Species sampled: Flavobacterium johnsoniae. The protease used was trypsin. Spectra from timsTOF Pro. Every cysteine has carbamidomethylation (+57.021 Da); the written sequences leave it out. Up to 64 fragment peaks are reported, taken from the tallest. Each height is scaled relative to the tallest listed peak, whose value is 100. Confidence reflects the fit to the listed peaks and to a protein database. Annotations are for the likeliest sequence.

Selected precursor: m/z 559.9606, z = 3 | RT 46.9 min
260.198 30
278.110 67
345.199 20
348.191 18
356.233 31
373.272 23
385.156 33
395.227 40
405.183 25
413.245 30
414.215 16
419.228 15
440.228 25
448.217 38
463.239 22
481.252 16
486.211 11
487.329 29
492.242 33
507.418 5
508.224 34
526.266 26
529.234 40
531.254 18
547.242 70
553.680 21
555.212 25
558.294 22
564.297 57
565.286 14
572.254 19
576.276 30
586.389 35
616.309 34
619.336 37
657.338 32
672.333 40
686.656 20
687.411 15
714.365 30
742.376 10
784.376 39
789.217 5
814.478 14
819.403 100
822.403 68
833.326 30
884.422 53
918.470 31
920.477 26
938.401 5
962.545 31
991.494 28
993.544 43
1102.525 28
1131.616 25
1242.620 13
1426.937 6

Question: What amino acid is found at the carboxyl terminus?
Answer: It is lysine (K).

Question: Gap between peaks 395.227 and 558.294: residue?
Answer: They sit 163.067 apart, and that matches tyrosine (Y) (residue mass 163.063).

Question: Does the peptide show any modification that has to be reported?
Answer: None to report.

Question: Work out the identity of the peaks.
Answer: 395.227 -> y3, 558.294 -> y4, 672.333 -> y5, 819.403 -> y6, 918.470 -> y7, 348.191 -> b3, 419.228 -> b4, 1242.620 -> y11-NH3

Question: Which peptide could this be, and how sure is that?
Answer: ALYAQGGVVFNYFTK, probability 0.99

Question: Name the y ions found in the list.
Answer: y3, y4, y5, y6 and y7.

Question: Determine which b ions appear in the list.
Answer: b3 and b4.

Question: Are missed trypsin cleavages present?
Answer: There are none.